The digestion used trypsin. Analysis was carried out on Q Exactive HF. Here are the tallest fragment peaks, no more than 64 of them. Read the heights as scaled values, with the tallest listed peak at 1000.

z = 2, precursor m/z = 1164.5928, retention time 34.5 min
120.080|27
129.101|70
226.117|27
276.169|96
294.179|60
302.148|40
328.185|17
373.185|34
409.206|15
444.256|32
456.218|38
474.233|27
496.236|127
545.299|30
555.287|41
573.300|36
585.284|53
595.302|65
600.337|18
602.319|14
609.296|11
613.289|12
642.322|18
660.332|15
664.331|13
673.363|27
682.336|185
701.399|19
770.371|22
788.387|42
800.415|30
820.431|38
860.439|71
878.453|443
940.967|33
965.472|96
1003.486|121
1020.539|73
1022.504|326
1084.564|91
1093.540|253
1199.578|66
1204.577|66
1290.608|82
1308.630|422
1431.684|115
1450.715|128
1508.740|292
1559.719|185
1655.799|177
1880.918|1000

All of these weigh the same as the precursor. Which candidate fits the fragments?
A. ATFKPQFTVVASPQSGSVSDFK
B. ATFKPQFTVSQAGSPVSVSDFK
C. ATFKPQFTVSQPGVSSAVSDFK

The peptide is ATFKPQFTVSQAGSPVSVSDFK (B).

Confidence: very high, 99%
Peak annotations: 294.179 y2; 409.206 y3; 496.236 y4; 595.302 y5; 682.336 y6; 878.453 y8; 965.472 y9; 1022.504 y10; 1093.540 y11; 1308.630 y13; 1508.740 y15; 1655.799 y16; 1880.918 y18; 940.967 y18++; 545.299 b5; 673.363 b6; 820.431 b7; 1020.539 b9; 1450.715 b14; 129.101 y1-H2O; 276.169 y2-H2O; 664.331 y6-H2O; 860.439 y8-H2O; 1204.577 y12-NH3; 1290.608 y13-H2O; 302.148 b3-H2O; 226.117 internal PQ; 373.185 internal PQF; 474.233 internal PQFT; 573.300 internal PQFTV; 585.284 internal PVSVSD; 660.332 internal PQFTVS; 120.080 imm F